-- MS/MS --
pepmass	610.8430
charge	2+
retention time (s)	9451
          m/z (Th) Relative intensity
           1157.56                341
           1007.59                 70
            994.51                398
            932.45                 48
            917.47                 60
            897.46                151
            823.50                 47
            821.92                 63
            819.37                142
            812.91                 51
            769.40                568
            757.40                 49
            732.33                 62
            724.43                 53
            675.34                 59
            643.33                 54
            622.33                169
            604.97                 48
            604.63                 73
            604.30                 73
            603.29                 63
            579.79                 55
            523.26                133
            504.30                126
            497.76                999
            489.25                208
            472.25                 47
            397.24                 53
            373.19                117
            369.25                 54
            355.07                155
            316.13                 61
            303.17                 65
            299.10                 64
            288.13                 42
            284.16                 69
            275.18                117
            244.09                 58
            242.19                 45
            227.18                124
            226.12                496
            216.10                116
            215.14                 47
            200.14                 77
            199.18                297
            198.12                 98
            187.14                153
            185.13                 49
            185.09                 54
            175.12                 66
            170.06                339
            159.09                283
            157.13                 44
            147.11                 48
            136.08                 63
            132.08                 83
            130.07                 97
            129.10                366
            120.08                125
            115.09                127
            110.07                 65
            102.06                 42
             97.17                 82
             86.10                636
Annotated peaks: imm(L/I) (86.10) | imm(F) (120.08) | y1 (175.12) | internal PQ-CO (198.12) | a2 (199.18) | internal PQ (226.12) | b2 (227.18) | internal PQF (373.19) | internal PQFV (472.25) | y8-NH3(2+) (489.25) | y8(2+) (497.76) | y4 (523.26) | y5 (622.33) | y6 (769.40) | y7 (897.46) | y8 (994.51)
Best candidate: ILPQFVFNSR (0.99)
Mass error: +0.1 ppm; Measured neutral mass: 1219.671 Da; Order not fixed by the main ion series: F7-S9
Likely co-fragmented peptide: WENLKPQLSELC[Nethylmaleimide]SR (3+), giving b2 (316.13) | y4 (603.29) | y5 (732.33) | y6 (819.37) | y7 (932.45) | y9 (1157.56)

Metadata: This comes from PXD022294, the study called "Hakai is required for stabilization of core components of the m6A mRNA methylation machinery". Species sampled: Drosophila melanogaster. Sample details: strain: S2R+; material: cells; genotype: control knockdown (lacZ dsRNA). The sample was digested using trypsin. Peptides were fragmented with HCD and the spectra were recorded on Q Exactive Plus.